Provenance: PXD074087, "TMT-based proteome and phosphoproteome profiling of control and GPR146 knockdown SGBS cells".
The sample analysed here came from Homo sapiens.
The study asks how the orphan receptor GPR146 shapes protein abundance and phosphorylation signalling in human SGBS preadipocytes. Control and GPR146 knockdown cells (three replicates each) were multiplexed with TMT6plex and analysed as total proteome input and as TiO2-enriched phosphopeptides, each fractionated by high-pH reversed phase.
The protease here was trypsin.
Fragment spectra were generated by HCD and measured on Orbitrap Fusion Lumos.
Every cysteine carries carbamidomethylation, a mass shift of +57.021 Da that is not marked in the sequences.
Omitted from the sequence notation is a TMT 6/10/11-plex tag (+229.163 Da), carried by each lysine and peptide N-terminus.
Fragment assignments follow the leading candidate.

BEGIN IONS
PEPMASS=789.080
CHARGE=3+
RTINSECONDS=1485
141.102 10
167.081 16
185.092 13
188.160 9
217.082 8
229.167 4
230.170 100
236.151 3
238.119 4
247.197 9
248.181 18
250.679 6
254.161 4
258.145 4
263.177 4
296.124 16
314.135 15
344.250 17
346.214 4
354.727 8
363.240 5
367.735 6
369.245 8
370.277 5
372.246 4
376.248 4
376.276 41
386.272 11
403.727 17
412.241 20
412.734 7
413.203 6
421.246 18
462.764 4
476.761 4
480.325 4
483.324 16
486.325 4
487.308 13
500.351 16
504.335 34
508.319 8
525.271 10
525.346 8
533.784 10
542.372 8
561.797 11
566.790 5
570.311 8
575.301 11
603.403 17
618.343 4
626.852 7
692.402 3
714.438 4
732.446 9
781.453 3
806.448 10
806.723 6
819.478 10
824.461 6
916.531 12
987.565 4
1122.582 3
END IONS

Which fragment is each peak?
m/z 376.28: y1 +K
m/z 504.34: y2 +Q
m/z 603.40: y3 +V
m/z 732.45: y4 +E
m/z 819.48: y5 +S
m/z 916.53: y6 +P
m/z 987.57: y7 +A
m/z 386.27: b1 +R
m/z 542.37: b2 +R
m/z 486.33: y2-H2O
m/z 487.31: y2-NH3
m/z 714.44: y4-H2O
m/z 525.35: b2-NH3
m/z 263.18: b2-NH3++
m/z 354.73: b4-H3PO4++
m/z 412.24: b5-H3PO4++
m/z 476.76: b6-H3PO4++
m/z 533.78: b7-H3PO4++
m/z 296.12: int PSE-H2O
m/z 314.14: int PSE
m/z 413.20: int PSEV
m/z 230.17: whole tag

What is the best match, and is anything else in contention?
RRPS[Phospho]DENTIAPSEVQK
Estimated probability: 0.98

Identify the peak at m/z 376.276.
The peak at m/z 376.276 is the ion y1, which here means the last residue (K), charge 1+.

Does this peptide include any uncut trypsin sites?
It contains 1, located after R1.